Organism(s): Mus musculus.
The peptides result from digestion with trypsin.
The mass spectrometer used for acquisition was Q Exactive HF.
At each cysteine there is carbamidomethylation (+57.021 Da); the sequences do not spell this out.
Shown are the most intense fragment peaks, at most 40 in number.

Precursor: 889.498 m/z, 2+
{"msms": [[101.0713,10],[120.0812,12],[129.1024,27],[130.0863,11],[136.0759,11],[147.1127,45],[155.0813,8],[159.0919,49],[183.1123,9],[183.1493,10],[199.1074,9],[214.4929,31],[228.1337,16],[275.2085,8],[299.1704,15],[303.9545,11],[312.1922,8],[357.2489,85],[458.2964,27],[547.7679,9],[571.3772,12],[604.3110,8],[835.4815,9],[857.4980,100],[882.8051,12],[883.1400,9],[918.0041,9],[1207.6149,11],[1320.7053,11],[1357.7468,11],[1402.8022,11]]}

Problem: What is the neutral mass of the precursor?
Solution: Result 1776.981 Da; calc: (m/z − 1.00728) × 2.

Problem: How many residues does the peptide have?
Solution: 15 residues long.

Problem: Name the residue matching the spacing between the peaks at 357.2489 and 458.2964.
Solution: Observed difference: 101.0475. Matching residue: threonine (T). Residue mass: 101.0477.

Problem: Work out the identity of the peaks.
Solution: 147.1127: y1 +K; 357.2489: y3 +PI; 458.2964: y4 +T; 571.3772: y5 +L; 199.1074: b2 +TP; 312.1922: b3 +L; 547.7679: b9++; 1207.6149: b10 +I; 604.3110: b10++; 1320.7053: b11 +L; 129.1024: y1-H2O; 130.0863: y1-NH3; 1402.8022: y12-CH4SO; 1357.7468: b12-CH4SO; 857.4980: parent-CH4SO++; 101.0713: Imm-Q

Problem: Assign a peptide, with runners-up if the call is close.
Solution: TPLQELHQM[Oxidation]ILTPIK [secure]